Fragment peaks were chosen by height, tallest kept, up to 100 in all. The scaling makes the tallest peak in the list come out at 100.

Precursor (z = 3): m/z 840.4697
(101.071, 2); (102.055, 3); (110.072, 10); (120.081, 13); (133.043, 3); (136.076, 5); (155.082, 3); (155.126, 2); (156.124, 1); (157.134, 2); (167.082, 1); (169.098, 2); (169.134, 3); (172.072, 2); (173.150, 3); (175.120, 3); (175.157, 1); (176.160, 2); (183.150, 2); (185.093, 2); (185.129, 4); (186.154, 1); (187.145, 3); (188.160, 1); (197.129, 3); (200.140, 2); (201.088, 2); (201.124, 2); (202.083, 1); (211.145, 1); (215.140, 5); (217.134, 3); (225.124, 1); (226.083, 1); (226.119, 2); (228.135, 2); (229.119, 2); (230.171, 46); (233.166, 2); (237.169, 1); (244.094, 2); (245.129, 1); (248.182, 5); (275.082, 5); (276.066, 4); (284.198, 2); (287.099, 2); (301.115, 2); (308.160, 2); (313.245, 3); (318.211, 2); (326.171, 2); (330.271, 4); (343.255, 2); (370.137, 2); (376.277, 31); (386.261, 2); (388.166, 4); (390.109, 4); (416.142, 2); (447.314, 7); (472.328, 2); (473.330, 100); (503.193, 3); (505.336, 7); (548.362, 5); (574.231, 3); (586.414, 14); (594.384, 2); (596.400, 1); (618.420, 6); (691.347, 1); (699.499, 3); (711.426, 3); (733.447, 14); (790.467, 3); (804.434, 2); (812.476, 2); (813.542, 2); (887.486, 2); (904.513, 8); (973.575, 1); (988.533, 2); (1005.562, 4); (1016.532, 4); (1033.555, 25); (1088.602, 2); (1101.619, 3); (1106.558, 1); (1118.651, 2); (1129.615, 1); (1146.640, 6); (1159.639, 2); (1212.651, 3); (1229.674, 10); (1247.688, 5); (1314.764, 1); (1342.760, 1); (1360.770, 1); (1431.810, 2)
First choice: K[TMT6plex]FLDGNELTLADC[Carbamidomethyl]NLLPK[TMT6plex] (strong)
Mods: a TMT 6/10/11-plex tag on K1, carbamidomethylation on C13 and a TMT 6/10/11-plex tag on K18
Mass error: +0.1 ppm
Share of listed intensity explained: 77%
Cleavages seen: 16 of 17
Taxon: Homo sapiens
Precursor neutral mass: 2518.387 Da
Order not fixed by the main ion series: K1-F2
Assigned peaks: 473.330 y2; 230.171 cleaved tag; 376.277 y1; 1033.555 b7; 586.414 y3; 733.447 b4; 120.081 imm(F); 1229.674 b9-18; 904.513 b6; 505.336 b2; 618.420 b3; 1146.640 b8; 1247.688 b9; 275.082 internal-C[Carbamidomethyl]N; 215.140 internal-LT; 1005.562 a7; 276.066 internal-DC[Carbamidomethyl]; 1016.532 b7-17; 390.109 internal-DC[Carbamidomethyl]N; 388.166 internal-C[Carbamidomethyl]NL; 330.271 a1; 185.129 internal-LA; 187.145 internal-LT-28; 197.129 internal-LT-18; 790.467 b5; 503.193 internal-DC[Carbamidomethyl]NL; 699.499 y4; 102.055 imm(E); 133.043 imm(C(cam)); 244.094 internal-NE; 1088.602 y7; 287.099 internal-DGN; 157.134 internal-LA-28; 229.119 internal-LD; 183.150 internal-LP-28; 228.135 internal-NL; 301.115 internal-GNE; 887.486 b6-17; 416.142 internal-DGNE; 1159.639 y8; 172.072 internal-GN; 813.542 y5; 201.124 internal-LD-28; 1431.810 b11; 200.140 internal-NL-28; 1118.651 a8; 973.575 y6; 1360.770 b10; 1129.615 b8-17; 226.083 internal-NE-18; 1342.760 b10-18; 237.169 y2^2; 211.145 internal-LP

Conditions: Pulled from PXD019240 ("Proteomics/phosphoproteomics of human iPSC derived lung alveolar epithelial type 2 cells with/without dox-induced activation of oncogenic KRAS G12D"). Sample origin: Homo sapiens. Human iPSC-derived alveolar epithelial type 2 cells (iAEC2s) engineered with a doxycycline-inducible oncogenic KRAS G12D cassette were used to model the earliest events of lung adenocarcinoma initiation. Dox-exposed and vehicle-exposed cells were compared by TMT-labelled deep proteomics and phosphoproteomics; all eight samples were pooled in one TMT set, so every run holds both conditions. Sample conditions: strain: iPSC line with NKX2-1 GFP and SFTPC tdTomato reporters; material: iPSC-derived alveolar epithelial type 2 cells; genotype: doxycycline-inducible KRAS G12D in AAVS1; extract: whole proteome; tmt mix: doxycycline vs vehicle. Digestion enzyme: trypsin. Note that the instrument was Q Exactive HF-X. Charge deconvolution was applied to those fragments whose charge was readable.